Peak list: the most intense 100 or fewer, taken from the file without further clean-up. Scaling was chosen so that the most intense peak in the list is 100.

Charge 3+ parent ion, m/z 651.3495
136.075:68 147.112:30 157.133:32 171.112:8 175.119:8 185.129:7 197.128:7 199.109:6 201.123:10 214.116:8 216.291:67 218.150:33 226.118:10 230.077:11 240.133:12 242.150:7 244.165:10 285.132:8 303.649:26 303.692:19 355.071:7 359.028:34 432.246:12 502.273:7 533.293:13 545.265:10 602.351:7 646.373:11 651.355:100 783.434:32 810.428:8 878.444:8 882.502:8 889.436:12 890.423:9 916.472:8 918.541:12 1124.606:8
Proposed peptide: VNKEDLEEIVHLVSEAK, fairly confident
Modifications: none | Calculated monoisotopic mass: 1951.0262 Da | Error: +0.2 ppm | Intensity explained: 22% | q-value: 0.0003 | Protein: NADP-dependent oxidoreductase (IGS65_004395, A0AAX1K4L8) | Species: Streptococcus mutans | Precursor neutral mass: 1951.027 Da | Stretches of unproven order: V1-N2, K3-I9, V13-E15
Ion assignments:
* 147.112 = y1
* 201.123 = y2-NH3
* 214.116 = b2
* 218.150 = y2
* 285.132 = b5-NH3(2+)
* 533.293 = y5
* 646.373 = y6
* 783.434 = y7
* 882.502 = y8

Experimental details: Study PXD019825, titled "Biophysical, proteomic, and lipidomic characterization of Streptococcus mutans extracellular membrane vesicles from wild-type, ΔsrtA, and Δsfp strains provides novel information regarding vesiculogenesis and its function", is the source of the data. The sample under study is from Streptococcus mutans serotype C. Conditions of this sample: material: cytoplasmic membrane; medium: Terleckyj defined medium; genotype: wild type. Proteins were subjected to digestion with trypsin. Data were collected on Q Exactive HF.